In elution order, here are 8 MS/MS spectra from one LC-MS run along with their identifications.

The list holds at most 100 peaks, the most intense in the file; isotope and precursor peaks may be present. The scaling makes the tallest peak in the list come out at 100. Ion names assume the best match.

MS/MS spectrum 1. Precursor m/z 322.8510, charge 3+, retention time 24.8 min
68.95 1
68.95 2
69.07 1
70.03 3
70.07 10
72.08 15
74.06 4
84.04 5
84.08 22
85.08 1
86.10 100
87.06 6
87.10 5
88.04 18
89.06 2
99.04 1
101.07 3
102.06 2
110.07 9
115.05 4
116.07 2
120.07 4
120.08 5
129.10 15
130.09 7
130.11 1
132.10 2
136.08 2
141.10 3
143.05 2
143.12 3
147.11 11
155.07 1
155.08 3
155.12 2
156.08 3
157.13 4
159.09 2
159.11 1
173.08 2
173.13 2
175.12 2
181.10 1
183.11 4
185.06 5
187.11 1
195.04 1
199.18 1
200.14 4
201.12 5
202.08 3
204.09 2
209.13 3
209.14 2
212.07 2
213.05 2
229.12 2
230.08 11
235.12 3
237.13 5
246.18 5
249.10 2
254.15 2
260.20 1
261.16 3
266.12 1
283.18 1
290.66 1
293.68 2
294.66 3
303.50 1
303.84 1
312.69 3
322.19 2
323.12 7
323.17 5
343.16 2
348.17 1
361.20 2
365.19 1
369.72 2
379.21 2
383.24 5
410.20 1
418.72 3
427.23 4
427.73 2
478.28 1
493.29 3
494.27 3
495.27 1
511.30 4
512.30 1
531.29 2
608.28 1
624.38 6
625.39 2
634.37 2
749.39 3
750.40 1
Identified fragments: V immonium (72.08), y1++ (74.06), Q-NH3 immonium (84.04), K-NH3 immonium (84.08), K-NH3 immonium M+1 (85.08), L/I immonium (86.10), N immonium (87.06), L/I immonium M+1 (87.10), D immonium (88.04), Q immonium (101.07), H immonium (110.07), y1-H2O (129.10), y1-NH3 (130.09), y1-H2O M+1 (130.11), y1 (147.11), a2 (201.12), internal-DN-CO (202.08), internal-HV-CO (209.14), b2 (229.12), internal-DN (230.08), internal-HV (237.13), y2 (246.18), internal-QH (266.12), y5++ (312.69), b3 (343.16), y6-NH3++ (361.20), internal-QHV (365.19), y6++ (369.72), internal-LQH (379.21), y3 (383.24), y7-NH3++ (418.72), y7++ (427.23), y7++ M+1 (427.73), internal-LQHV (478.28), y4-H2O (493.29), y4-NH3 (494.27), y4-NH3 M+1 (495.27), y4 (511.30), y4 M+1 (512.30), y5 (624.38), y5 M+1 (625.39)
Assignment: LDNLQHVK (prob. 99%)
Share of listed intensity explained: 67%
Protein: Paramyosin (unc-15, P10567)
Species: Caenorhabditis elegans

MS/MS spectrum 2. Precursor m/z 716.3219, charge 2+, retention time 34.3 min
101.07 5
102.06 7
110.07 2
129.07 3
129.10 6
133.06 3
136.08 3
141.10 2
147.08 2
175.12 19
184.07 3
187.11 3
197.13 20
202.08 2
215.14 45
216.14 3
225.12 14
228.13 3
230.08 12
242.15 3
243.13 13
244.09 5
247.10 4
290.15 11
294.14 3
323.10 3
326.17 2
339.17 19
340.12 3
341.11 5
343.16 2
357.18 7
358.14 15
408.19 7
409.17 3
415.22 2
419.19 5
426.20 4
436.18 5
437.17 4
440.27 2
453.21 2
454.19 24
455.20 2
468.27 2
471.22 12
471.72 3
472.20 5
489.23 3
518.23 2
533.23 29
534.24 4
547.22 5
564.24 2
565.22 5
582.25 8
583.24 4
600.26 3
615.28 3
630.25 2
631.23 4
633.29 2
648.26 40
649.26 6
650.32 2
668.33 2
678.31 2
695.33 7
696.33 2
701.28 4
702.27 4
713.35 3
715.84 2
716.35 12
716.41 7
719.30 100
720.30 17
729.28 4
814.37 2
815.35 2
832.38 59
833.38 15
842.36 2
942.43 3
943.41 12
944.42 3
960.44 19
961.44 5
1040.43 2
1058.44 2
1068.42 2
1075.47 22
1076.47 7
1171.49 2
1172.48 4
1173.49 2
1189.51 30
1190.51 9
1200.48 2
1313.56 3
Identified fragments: Q immonium (101.07), a1 (102.06), y1 (175.12), internal-ND-CO (202.08), a2 (215.14), a2 M+1 (216.14), b2-H2O (225.12), internal-LN (228.13), internal-ND (230.08), internal-QL (242.15), b2 (243.13), internal-DQ (244.09), y2 (290.15), b3-H2O (339.17), internal-LND (343.16), b3 (357.18), internal-NDQ (358.14), y3 (419.19), b4-H2O (454.19), b4-H2O M+1 (455.20), internal-LNDQ (471.22), b4 (472.20), y4 (533.23), y4 M+1 (534.24), b5-H2O (582.25), b5-NH3 (583.24), b5 (600.26), y5-H2O (630.25), y5-NH3 (631.23), y5 (648.26), y5 M+1 (649.26), b6-H2O (695.33), b6-H2O M+1 (696.33), y6-H2O (701.28), y6-NH3 (702.27), b6 (713.35), y6 (719.30), y6 M+1 (720.30), y7-H2O (814.37), y7-NH3 (815.35), y7 (832.38), y7 M+1 (833.38), y8-H2O (942.43), y8-NH3 (943.41), y8-NH3 M+1 (944.42), y8 (960.44), y8 M+1 (961.44), y9-NH3 (1058.44), y9 (1075.47), y9 M+1 (1076.47), y10-H2O (1171.49), y10-NH3 (1172.48), y10-NH3 M+1 (1173.49), y10 (1189.51), y10 M+1 (1190.51)
Assignment: ELNDQLADNEDR (prob. 99%)
Share of listed intensity explained: 80%
Protein: Myosin-4 (unc-54, P02566)
Species: Caenorhabditis elegans

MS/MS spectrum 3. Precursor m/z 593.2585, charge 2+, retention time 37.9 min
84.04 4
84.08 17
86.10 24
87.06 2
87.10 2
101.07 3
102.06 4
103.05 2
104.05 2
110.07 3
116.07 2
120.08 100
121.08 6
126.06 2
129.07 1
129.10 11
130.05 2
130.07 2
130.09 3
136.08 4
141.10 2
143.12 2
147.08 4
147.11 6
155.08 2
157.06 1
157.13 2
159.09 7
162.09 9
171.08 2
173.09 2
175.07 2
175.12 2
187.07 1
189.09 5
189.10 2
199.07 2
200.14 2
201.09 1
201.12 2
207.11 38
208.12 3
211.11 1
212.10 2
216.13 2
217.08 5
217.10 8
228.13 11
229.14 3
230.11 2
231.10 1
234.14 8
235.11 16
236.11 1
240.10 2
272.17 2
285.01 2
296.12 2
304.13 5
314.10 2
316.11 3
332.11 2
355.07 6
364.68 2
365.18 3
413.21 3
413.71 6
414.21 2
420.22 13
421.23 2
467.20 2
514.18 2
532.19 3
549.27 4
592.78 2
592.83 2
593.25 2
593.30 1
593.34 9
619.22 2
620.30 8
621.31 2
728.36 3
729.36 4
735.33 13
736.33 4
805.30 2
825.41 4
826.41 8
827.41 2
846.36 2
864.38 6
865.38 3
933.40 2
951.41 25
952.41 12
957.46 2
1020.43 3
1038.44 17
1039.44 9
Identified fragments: E-H2O immonium (84.04), K-NH3 immonium (84.08), E immonium (102.06), F immonium (120.08), F immonium M+1 (121.08), y1-H2O (129.10), y1-NH3 (130.09), internal-SS-CO (147.08), y1 (147.11), internal-SS-H2O (157.06), W immonium (159.09), internal-AE-CO (173.09), internal-SS (175.07), internal-DA (187.07), internal-SE-CO (189.09), internal-SE-H2O (199.07), internal-AE (201.09), a2 (207.11), a2 M+1 (208.12), y2-H2O (216.13), internal-SE (217.08), b2-H2O (217.10), y2 (234.14), b2 (235.11), b2 M+1 (236.11), b3-H2O (304.13), internal-SED-H2O (314.10), internal-EDA (316.11), internal-SED (332.11), y3 (420.22), y3 M+1 (421.23), y8-H2O++ (467.20), y4 (549.27), y5 (620.30), y5 M+1 (621.31), y6 (735.33), y6 M+1 (736.33), y7-H2O (846.36), y7 (864.38), y7 M+1 (865.38), y8-H2O (933.40), y8 (951.41), y8 M+1 (952.41), y9-H2O (1020.43), y9 (1038.44), y9 M+1 (1039.44)
Assignment: FSSEDAEWSK (prob. 99%)
Share of listed intensity explained: 70%

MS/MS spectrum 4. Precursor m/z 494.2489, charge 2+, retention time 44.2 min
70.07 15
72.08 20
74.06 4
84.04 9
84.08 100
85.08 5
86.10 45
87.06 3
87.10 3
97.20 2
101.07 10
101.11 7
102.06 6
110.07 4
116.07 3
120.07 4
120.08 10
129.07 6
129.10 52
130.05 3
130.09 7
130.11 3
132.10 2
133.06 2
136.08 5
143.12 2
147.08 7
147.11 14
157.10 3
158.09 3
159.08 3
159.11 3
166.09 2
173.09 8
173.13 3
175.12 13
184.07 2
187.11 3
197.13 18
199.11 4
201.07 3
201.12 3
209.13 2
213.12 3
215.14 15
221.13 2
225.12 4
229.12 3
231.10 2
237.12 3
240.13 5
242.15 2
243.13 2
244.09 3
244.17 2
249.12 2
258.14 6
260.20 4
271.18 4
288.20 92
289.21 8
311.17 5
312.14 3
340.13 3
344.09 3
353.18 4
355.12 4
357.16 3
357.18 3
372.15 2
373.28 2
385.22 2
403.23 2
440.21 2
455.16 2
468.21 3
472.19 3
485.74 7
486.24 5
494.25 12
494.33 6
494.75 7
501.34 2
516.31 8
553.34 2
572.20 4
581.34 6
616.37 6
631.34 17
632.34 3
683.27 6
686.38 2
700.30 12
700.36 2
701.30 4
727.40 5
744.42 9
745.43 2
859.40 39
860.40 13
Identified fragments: K-NH3 immonium (84.08), K-NH3 immonium M+1 (85.08), L/I immonium (86.10), L/I immonium M+1 (87.10), a1 (101.11), y1-NH3 (158.09), y1 (175.12), y2-NH3 (271.18), y2 (288.20), y2 M+1 (289.21), b2-NH3 (340.13), b2 (357.16), y3-H2O (385.22), y3 (403.23), b3-NH3 (455.16), b3 (472.19), prec-NH3++ (485.74), prec-NH3++ M+1 (486.24), prec++ (494.25), prec++ M+1 (494.75), y4 (516.31), internal-C[Nethylmaleimide]DID (572.20), y5 (631.34), y5 M+1 (632.34), b5-NH3 (683.27), b5 (700.30), b5 M+1 (701.30), y6 (859.40), y6 M+1 (860.40)
Assignment: KC[Nethylmaleimide]DIDIR (prob. 99%)
Share of listed intensity explained: 53%

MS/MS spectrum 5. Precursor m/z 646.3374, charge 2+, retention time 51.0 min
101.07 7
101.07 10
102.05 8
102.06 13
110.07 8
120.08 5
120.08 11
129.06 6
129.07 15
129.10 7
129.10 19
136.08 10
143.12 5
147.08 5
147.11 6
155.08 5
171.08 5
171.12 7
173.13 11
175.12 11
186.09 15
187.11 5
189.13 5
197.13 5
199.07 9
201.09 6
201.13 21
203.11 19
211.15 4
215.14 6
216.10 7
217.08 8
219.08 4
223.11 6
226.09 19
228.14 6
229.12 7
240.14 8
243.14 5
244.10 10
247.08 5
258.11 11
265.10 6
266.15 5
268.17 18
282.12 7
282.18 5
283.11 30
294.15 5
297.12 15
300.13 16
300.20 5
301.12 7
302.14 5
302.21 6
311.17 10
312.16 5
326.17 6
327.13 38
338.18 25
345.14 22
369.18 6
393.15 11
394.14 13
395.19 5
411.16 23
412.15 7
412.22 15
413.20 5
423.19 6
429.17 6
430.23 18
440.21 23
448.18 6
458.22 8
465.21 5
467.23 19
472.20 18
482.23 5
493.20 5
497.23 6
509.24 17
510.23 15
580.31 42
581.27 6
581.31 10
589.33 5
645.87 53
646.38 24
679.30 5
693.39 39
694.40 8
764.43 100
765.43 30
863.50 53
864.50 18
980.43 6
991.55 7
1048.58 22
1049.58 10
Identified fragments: a1 (102.05), Y immonium (136.08), y1 (175.12), a2 (216.10), b2-H2O (226.09), b2 (244.10), b3-H2O (283.11), internal-NGQ (300.13), b3 (301.12), y2 (338.18), b4-H2O (411.16), b4-NH3 (412.15), b4 (429.17), y3 (467.23), b5-H2O (510.23), y4 (580.31), b6-H2O (581.27), y4 M+1 (581.31), y5 (693.39), y5 M+1 (694.40), y6 (764.43), y6 M+1 (765.43), y7 (863.50), y7 M+1 (864.50), y8 (991.55), y9 (1048.58), y9 M+1 (1049.58)
Assignment: ENGQVAIIEYR (prob. 99%)
Share of listed intensity explained: 43%
Protein: Translationally-controlled tumor protein homolog (tct-1, Q93573)
Species: Caenorhabditis elegans

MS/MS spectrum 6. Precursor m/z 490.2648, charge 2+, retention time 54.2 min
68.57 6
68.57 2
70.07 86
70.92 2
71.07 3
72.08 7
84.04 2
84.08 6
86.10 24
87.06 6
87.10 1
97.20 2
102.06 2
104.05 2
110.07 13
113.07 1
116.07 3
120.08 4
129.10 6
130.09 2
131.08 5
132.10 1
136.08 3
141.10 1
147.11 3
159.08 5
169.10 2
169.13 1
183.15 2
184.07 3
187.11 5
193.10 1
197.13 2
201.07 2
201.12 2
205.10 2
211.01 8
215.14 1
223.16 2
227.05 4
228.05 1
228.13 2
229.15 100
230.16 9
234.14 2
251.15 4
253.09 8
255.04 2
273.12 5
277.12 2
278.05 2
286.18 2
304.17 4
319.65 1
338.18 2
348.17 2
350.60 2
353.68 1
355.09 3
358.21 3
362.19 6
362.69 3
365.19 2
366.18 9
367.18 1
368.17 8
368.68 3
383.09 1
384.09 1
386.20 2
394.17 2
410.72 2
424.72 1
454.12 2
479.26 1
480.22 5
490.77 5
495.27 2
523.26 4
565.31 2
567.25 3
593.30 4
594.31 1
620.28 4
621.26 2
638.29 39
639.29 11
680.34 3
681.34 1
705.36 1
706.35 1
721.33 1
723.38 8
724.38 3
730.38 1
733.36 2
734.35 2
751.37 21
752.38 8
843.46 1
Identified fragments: P immonium (70.07), P immonium M+1 (71.07), L/I immonium (86.10), N immonium (87.06), L/I immonium M+1 (87.10), H immonium (110.07), a2 (131.08), y1 (132.10), b2 (159.08), internal-IH-CO (223.16), internal-NI (228.13), y2 (229.15), y2 M+1 (230.16), internal-IH (251.15), internal-HD (253.09), b3 (273.12), b6++ (319.65), a4 (358.21), internal-IHD (366.18), internal-IHD M+1 (367.18), b4 (386.20), b8++ (424.72), internal-IHDI (479.26), internal-NIHD (480.22), a5 (495.27), b5 (523.26), b6-H2O (620.28), b6-NH3 (621.26), b6 (638.29), b6 M+1 (639.29), a7 (723.38), a7 M+1 (724.38), b7-H2O (733.36), b7-NH3 (734.35), b7 (751.37), b7 M+1 (752.38)
Assignment: ASNIHDIPL (prob. 99%)
Share of listed intensity explained: 71%
Protein: 63 kDa sperm flagellar membrane protein (CELE_ZC247.1, G5EBP5)
Species: Caenorhabditis elegans

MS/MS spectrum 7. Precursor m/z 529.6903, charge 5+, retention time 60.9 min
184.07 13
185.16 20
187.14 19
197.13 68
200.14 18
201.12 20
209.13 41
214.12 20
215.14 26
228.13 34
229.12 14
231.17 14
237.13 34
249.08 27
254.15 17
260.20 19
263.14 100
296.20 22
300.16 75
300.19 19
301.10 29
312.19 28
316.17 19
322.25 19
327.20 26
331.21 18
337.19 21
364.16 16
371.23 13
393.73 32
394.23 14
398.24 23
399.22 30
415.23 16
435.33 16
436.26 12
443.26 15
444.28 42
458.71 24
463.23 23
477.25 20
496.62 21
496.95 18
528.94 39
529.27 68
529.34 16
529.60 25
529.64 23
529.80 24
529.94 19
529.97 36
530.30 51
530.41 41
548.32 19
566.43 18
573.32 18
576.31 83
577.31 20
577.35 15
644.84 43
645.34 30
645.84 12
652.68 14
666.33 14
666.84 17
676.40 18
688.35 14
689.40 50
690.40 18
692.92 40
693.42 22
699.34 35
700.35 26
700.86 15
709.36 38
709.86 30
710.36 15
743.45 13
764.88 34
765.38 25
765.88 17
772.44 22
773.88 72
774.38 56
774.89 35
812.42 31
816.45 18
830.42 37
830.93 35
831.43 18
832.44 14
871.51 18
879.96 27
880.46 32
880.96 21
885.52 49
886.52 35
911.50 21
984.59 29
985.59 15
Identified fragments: y2 (260.20), internal-PVV (296.20), a3 (312.19), internal-PEH (364.16), b7++ (393.73), b7++ M+1 (394.23), b8++ (443.26), y4 (444.28), internal-PEHV (463.23), b4 (477.25), a5 (548.32), y5 (573.32), b5 (576.31), y10++ (644.84), y10++ M+1 (645.34), y10++ M+2 (645.84), y6 (688.35), b6 (689.40), b6 M+1 (690.40), y11-H2O++ (700.35), y11-H2O++ M+1 (700.86), y11++ (709.36), y11++ M+1 (709.86), y11++ M+2 (710.36), y12-H2O++ (764.88), y12-H2O++ M+1 (765.38), y12-H2O++ M+2 (765.88), y12++ (773.88), y12++ M+1 (774.38), y12++ M+2 (774.89), y7 (816.45), y13++ (830.42), y13++ M+1 (830.93), y13++ M+2 (831.43), y14++ (879.96), y14++ M+1 (880.46), y14++ M+2 (880.96), b8 (885.52), b8 M+1 (886.52), b9 (984.59), b9 M+1 (985.59)
Assignment: LPEHVIPVVIEETEK[GG]KDEPSLK at M+1 (prob. 95%); LPEHVIPVVIEETEKK[GG]DEPSLK at M+1 (prob. 5%)
Same sequence; the site is what is uncertain.
Share of listed intensity explained: 43%
Protein: 63 kDa sperm flagellar membrane protein (CELE_ZC247.1, G5EBP5)
Species: Caenorhabditis elegans

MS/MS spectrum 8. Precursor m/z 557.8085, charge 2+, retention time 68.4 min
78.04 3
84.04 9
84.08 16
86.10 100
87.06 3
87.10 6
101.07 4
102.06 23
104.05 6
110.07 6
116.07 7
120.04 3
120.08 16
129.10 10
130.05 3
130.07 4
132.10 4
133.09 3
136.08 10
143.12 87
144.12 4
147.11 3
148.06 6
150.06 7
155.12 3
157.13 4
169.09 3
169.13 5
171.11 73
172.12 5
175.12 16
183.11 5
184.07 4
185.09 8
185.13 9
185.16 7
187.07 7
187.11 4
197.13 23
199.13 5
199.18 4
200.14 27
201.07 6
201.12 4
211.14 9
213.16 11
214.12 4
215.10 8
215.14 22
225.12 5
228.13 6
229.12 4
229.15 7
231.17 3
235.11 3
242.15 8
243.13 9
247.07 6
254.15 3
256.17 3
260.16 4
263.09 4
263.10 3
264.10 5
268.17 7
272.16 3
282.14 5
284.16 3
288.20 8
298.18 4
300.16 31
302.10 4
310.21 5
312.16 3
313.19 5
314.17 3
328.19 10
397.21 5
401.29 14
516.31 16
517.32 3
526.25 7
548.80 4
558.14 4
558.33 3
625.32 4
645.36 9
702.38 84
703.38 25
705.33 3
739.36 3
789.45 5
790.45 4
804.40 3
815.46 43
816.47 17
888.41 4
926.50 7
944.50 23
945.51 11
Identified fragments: E-H2O immonium (84.04), L/I immonium (86.10), L/I immonium M+1 (87.10), E immonium (102.06), a2 (143.12), a2 M+1 (144.12), b2 (171.11), b2 M+1 (172.12), y1 (175.12), internal-GE (187.07), internal-DI-CO (201.12), internal-LE-CO (215.14), internal-LE-H2O (225.12), internal-DI (229.12), internal-LE (243.13), a3 (272.16), b3-H2O (282.14), y2 (288.20), b3 (300.16), internal-GED (302.10), y3 (401.29), y4 (516.31), y4 M+1 (517.32), prec-H2O++ (548.80), y5 (645.36), y6 (702.38), y6 M+1 (703.38), y7 (815.46), y7 M+1 (816.47), y8-H2O (926.50), y8 (944.50), y8 M+1 (945.51)
Assignment: GLELGEDILR (prob. 99%)
Share of listed intensity explained: 63%
Protein: Calponin-like protein clik-2 (clik-2, Q09936)
Species: Caenorhabditis elegans

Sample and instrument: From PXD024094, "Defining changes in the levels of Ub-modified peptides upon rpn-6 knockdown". The analysed material came from Caenorhabditis elegans. Recorded for this sample: material: whole worms; genotype: wild type; time: day 5 of adulthood; extract: diGly (K-ε-GG) peptide enrichment; treatment: vector RNAi (control). Proteins were digested with trypsin. Fragmentation by HCD; spectra measured on Q Exactive HF.